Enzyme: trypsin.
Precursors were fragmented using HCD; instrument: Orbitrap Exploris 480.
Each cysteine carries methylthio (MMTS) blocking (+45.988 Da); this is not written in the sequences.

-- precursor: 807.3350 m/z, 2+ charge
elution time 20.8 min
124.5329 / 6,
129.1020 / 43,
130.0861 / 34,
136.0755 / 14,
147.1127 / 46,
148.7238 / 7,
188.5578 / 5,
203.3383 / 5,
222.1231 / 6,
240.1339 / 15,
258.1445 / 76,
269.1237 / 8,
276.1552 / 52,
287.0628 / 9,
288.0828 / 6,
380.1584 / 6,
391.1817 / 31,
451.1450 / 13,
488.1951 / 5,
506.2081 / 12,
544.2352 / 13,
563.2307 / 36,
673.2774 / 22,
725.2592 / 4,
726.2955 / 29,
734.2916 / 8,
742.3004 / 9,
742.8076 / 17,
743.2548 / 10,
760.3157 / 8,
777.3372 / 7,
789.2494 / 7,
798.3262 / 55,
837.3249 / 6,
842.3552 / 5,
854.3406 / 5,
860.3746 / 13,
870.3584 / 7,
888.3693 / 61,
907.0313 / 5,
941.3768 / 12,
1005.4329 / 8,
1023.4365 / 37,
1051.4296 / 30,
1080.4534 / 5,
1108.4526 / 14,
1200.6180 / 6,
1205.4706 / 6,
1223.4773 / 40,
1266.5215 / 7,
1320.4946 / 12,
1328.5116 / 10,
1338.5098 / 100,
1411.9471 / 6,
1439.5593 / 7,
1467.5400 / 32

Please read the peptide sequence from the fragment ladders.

Neutral mass 1612.655 Da (precursor m/z 807.3350, 2+).

y series read C-terminus first; origin at water plus a proton (19.018):
y1 147.1127: +128.0949 = K
y2 276.1552: +129.0425 = E
y3 391.1817: +115.0265 = D
y4 506.2081: +115.0264 = D
y5 563.2307: +57.0226 = G
y6 726.2955: +163.0648 = Y
y8 941.3768: +215.0813 = tentatively N + T, or Q + S, order unknown
y? 1328.5116: +387.1348 = residues left unassigned
End of the y ladder to MH+: 285.15 = tentatively E + R, or V + W, order unknown

Start at 1.007 (a proton) and follow the b series from the N-terminus:
b? 544.2352: +543.2279 = residues left unassigned
b? 673.2774: +129.0422 = E
b? 760.3157: +87.0383 = S
b? 888.3693: +128.0536 = Q
b? 1051.4296: +163.0603 = Y
b? 1108.4526: +57.0230 = G
b? 1223.4773: +115.0247 = D
b? 1338.5098: +115.0325 = D
b? 1467.5400: +129.0302 = E
The last b ion falls 128.11 short of MH+ minus water, which corresponds to K

Between the cleavages of b 544.2352 and y 1328.5116, by the precursor mass: 258.08 = tentatively E + E

From these steps alone: [gap 285.15][gap 258.08]ESQYGDDEK.

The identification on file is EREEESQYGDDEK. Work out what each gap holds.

285.15 = ER (calculated 285.144)
258.08 = EE (calculated 258.085)
The whole peptide comes to 1612.649 Da, against 1612.655 measured.

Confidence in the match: probable, 90%
Peak assignments:
129.1020  y1-H2O+
130.0861  y1-NH3+
136.0755  immonium Y
147.1127  y1+
258.1445  y2-H2O+
269.1237  b2-NH3+
276.1552  y2+
288.0828  internal GDD
391.1817  y3+
451.1450  internal YGDD
488.1951  y4-H2O+
506.2081  y4+
544.2352  b4+
563.2307  y5+
673.2774  b5+
726.2955  y6+
742.3004  b6-H2O+
742.8076  y12++
760.3157  b6+
798.3262  precursor-H2O++
837.3249  y7-NH3+
860.3746  a7+
870.3584  b7-H2O+
888.3693  b7+
941.3768  y8+
1023.4365  a8+
1051.4296  b8+
1080.4534  a9+
1108.4526  b9+
1205.4706  b10-H2O+
1223.4773  b10+
1320.4946  b11-H2O+
1328.5116  y11+
1338.5098  b11+
1439.5593  a12+
1467.5400  b12+